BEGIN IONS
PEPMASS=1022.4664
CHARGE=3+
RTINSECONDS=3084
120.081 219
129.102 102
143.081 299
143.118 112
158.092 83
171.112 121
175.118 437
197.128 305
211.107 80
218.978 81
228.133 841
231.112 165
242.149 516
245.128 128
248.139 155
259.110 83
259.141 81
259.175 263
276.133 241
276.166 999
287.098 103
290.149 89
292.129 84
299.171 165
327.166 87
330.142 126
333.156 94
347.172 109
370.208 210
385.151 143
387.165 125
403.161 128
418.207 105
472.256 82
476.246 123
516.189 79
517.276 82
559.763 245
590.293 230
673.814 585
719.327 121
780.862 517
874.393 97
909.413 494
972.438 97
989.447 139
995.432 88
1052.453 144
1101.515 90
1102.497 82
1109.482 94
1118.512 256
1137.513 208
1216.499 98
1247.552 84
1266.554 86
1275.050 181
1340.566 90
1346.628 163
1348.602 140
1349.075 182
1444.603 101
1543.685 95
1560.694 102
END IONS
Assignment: AAVQFGSMGLNGDAADVDIDENRENAETR (0.99)
Modifications: none | Elemental formula: C124H197N39O50S | Theoretical neutral mass: 3064.3792 Da | Matched intensity: 72% | Backbone bonds with an ion: 16 of 28 | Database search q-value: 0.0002
Peak identities: 175.12 is y1, 276.17 is y2, 476.25 is y4, 590.29 is y5, 719.33 is y6, 1118.51 is y9, 559.76 is y9^2, 1346.63 is y11, 673.81 is y11^2, 780.86 is y13^2, 909.41 is y16^2, 995.43 is y18^2, 1052.45 is y19^2, 1137.51 is y21^2, 1275.05 is y24^2, 1348.60 is y25^2, 143.08 is b2, 242.15 is b3, 370.21 is b4, 517.28 is b5, 158.09 is y1-17, 259.14 is y2-17, 972.44 is y8-17, 1216.50 is y10-17, 1543.69 is y13-17, 1266.55 is y24-17^2, 143.12 is AV-28 internal, 171.11 is AV internal, 228.13 is VQ internal, 248.14 is QF-28 internal, 276.13 is QF internal, 287.10 is NGD internal, 292.13 is FGS internal, 299.17 is AVQ internal, 333.16 is QFG internal, 120.08 is imm(F)

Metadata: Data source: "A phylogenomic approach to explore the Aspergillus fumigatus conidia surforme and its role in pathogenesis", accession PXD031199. Conditions of this sample: material: conidial surface peptides (trypsin shaving); medium: potato dextrose agar. The sample was digested using trypsin. The experiment used Q Exactive HF as its mass spectrometer.